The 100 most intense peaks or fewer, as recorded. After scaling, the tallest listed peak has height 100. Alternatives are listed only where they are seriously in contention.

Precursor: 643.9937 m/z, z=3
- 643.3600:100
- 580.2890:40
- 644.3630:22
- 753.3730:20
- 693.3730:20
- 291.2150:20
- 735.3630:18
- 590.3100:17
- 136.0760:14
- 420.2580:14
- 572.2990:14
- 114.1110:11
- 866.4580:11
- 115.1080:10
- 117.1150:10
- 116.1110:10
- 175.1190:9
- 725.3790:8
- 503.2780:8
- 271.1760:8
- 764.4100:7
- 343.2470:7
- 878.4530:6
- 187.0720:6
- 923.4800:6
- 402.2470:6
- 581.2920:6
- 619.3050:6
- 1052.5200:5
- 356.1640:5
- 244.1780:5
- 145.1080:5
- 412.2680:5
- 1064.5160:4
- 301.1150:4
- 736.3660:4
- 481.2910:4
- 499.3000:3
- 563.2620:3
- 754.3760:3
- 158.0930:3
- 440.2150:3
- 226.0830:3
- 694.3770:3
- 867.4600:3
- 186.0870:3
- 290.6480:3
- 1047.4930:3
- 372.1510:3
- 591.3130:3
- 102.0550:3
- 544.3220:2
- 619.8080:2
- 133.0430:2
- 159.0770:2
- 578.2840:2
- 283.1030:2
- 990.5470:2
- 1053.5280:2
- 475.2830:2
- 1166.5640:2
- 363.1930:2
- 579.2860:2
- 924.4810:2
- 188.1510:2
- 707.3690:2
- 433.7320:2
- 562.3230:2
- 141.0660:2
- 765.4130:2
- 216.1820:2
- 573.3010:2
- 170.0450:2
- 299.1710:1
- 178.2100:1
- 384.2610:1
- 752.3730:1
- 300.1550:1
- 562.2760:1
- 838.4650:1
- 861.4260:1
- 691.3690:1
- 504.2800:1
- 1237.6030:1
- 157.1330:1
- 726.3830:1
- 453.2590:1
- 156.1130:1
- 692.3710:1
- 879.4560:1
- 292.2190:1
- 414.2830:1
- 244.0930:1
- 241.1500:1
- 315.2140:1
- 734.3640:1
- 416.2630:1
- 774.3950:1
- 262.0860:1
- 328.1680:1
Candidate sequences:
1. [+144.1021]-VVC[+57.0215]SYLGENALC[+57.0215]EK[+144.1021]	99%
Modified residues: an iTRAQ 4-plex tag on the N-terminus, carbamidomethylation on C3, carbamidomethylation on C12 and an iTRAQ 4-plex tag on K14
Monoisotopic mass: 1928.9580 Da
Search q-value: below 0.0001
Precursor neutral mass: 1928.959 Da
Fragment matches:
m/z 291.2150: y1
m/z 420.2580: y2
m/z 580.2890: y3
m/z 290.6480: y3^2
m/z 693.3730: y4
m/z 764.4100: y5
m/z 878.4530: y6
m/z 1064.5160: y8
m/z 244.1780: b1
m/z 343.2470: b2
m/z 503.2780: b3
m/z 590.3100: b4
m/z 753.3730: b5
m/z 866.4580: b6
m/z 923.4800: b7
m/z 1052.5200: b8
m/z 1166.5640: b9
m/z 1237.6030: b10
m/z 402.2470: y2-H2O
m/z 562.2760: y3-H2O
m/z 563.2620: y3-NH3
m/z 861.4260: y6-NH3
m/z 1047.4930: y8-NH3
m/z 572.2990: b4-H2O
m/z 735.3630: b5-H2O
m/z 216.1820: a1
m/z 475.2830: a3
m/z 725.3790: a5
m/z 838.4650: a6
m/z 158.0930: internal-NA-CO
m/z 159.0770: internal-GE-CO
m/z 186.0870: internal-NA
m/z 187.0720: internal-GE
m/z 226.0830: internal-EN-H2O
m/z 244.0930: internal-EN
m/z 283.1030: internal-GEN-H2O
m/z 299.1710: internal-NAL
m/z 300.1550: internal-LGE
m/z 301.1150: internal-GEN
m/z 372.1510: internal-GENA
m/z 102.0550: imm E
m/z 133.0430: imm C(cam)
m/z 136.0760: imm Y
m/z 145.1080: intact tag
m/z 114.1110: tag reporter
m/z 115.1080: tag reporter
m/z 116.1110: tag reporter
m/z 117.1150: tag reporter
m/z 292.2190: y1+i
m/z 504.2800: b3+i
m/z 573.3010: b4-H2O+i
m/z 581.2920: y3+i
m/z 591.3130: b4+i
m/z 694.3770: y4+i
m/z 726.3830: a5+i
m/z 736.3660: b5-H2O+i
m/z 754.3760: b5+i
m/z 765.4130: y5+i
m/z 867.4600: b6+i
m/z 879.4560: y6+i
m/z 924.4810: b7+i
m/z 1053.5280: b8+i

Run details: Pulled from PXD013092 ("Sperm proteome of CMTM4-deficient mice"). The biological material was derived from Mus musculus. Sample details: material: sperm; itraq mix: Cmtm4 knockout and wild type. Proteins were subjected to digestion with trypsin. Instrument used: Q Exactive.